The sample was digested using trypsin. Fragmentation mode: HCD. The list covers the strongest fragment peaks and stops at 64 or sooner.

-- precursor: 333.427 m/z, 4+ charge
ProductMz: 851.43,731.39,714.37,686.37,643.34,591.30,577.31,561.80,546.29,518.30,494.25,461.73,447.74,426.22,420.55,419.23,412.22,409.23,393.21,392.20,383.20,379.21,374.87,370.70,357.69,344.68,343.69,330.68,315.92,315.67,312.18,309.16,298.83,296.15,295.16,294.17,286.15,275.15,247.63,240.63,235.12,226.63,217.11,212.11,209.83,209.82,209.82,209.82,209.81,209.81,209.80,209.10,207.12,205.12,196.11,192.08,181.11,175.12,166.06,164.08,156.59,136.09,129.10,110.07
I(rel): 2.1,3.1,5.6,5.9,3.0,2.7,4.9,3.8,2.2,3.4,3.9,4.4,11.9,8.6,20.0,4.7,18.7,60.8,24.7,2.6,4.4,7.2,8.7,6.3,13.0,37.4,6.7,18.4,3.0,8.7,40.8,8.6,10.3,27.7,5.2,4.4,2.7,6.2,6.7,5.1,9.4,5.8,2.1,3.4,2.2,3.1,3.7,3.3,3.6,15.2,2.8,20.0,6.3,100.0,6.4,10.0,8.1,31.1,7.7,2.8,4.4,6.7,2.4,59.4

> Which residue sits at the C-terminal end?
That is arginine (R).

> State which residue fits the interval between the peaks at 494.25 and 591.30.
The spacing comes out at 97.05. That corresponds to proline (P), residue mass 97.05.

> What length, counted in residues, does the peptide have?
Residues: 11.

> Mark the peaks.
110.07 [immonium H]; 156.59 [y2++]; 175.12 [y1]; 181.11 [a2]; 205.12 [y3++]; 207.12 [int PH-CO]; 209.10 [b2]; 235.12 [int PH]; 247.63 [b4++]; 286.15 [int ER]; 294.17 [y2-H2O]; 296.15 [b5++]; 312.18 [y2]; 315.67 [y10++++]; 315.92 [y10++++ isotope]; 344.68 [b6++]; 370.70 [y6++]; 374.87 [y9+++]; 383.20 [int ERP]; 392.20 [y3-NH3]; 393.21 [b7++]; 409.23 [y3]; 419.23 [y7++]; 420.55 [y10+++]; 461.73 [b8++]; 494.25 [b4]; 546.29 [y4]; 561.80 [y9++]; 591.30 [b5]; 643.34 [y5]

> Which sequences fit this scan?
#1 AHERPPPHPHR [0.99]